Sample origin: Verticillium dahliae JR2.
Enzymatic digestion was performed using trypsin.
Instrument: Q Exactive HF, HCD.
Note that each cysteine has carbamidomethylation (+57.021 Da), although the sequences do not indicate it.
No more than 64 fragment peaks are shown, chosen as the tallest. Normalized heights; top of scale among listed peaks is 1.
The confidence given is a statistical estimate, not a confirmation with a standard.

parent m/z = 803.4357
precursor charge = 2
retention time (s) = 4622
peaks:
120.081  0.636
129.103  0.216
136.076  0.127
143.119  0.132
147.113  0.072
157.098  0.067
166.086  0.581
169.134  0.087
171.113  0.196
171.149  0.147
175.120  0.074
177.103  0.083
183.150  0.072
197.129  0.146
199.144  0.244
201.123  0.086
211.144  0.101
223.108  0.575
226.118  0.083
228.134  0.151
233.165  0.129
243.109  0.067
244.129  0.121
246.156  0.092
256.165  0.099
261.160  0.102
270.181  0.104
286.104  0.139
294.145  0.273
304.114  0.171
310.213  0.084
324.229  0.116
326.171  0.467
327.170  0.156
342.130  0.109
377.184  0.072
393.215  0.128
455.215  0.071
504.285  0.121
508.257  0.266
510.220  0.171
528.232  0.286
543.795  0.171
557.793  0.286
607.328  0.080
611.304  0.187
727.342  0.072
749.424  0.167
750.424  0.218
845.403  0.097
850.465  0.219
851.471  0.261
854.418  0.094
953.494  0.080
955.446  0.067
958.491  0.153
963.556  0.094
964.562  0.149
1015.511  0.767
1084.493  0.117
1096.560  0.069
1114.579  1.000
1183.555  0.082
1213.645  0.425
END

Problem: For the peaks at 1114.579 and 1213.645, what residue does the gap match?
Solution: The interval measures 99.066 and matches valine (V), residue mass 99.068.

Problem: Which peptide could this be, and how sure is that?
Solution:
- FLDKPEDIGVVVAGF: 0.99

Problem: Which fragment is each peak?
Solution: y1 at 166.09, y2 at 223.11, y3 at 294.15, y4 at 393.22, b2 at 261.16, b4 at 504.29, b7 at 845.40, b8 at 958.49, b9 at 1015.51, b9++ at 508.26, b10 at 1114.58, b10++ at 557.79, b11 at 1213.65, b11++ at 607.33, b10-H2O at 1096.56, a2 at 233.17, internal-GV-CO at 129.10, internal-IG-CO at 143.12, internal-GV at 157.10, internal-IG at 171.11, internal-VV-CO at 171.15, internal-VV at 199.14, internal-VAG at 228.13, internal-DK at 244.13, internal-GVV at 256.17, internal-IGV at 270.18, internal-PED at 342.13, internal-PEDI at 455.22, internal-PEDIGV at 611.30, F immonium at 120.08

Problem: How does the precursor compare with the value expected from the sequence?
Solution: Against the calculated m/z of 803.4298, the error is +7.4 ppm.